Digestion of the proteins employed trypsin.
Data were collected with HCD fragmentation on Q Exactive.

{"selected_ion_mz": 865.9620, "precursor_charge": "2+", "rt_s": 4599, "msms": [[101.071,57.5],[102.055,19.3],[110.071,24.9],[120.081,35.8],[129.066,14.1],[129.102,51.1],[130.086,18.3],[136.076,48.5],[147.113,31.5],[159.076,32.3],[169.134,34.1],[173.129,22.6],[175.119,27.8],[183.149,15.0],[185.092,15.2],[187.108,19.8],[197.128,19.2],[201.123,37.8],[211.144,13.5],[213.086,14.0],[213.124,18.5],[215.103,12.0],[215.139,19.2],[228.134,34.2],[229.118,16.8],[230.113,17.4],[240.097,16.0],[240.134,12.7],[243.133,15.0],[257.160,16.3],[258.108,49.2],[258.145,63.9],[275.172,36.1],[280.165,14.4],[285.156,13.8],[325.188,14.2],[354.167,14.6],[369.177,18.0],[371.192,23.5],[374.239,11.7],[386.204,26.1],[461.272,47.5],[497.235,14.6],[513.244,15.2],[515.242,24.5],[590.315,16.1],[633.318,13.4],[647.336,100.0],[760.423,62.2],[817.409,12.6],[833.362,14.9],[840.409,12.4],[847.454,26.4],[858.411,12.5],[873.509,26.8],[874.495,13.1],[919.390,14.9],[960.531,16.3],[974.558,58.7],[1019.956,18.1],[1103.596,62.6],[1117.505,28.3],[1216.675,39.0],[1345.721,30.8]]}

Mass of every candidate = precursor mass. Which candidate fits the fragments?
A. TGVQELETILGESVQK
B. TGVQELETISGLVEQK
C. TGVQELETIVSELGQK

Candidate A.

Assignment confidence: 0.99
Matched peaks:
Q immonium: 101.071
E immonium: 102.055
y1-H2O: 129.102
y1-NH3: 130.086
y1: 147.113
b2: 159.076
internal SV: 187.108
internal TI-H2O: 197.128
internal TI: 215.139
internal VQ: 228.134
internal QE-CO: 230.113
internal QE-H2O: 240.097
b3-H2O: 240.134
internal EL: 243.133
y2-H2O: 257.160
internal QE: 258.108
b3: 258.145
y2: 275.172
internal GVQ: 285.156
b4-NH3: 369.177
internal QEL: 371.192
y3: 374.239
b4: 386.204
y4: 461.272
b5-H2O: 497.235
b5: 515.242
y5: 590.315
y6: 647.336
y7: 760.423
b8-H2O: 840.409
b8: 858.411
y8: 873.509
y9: 974.558
y10: 1103.596
y11: 1216.675
y12: 1345.721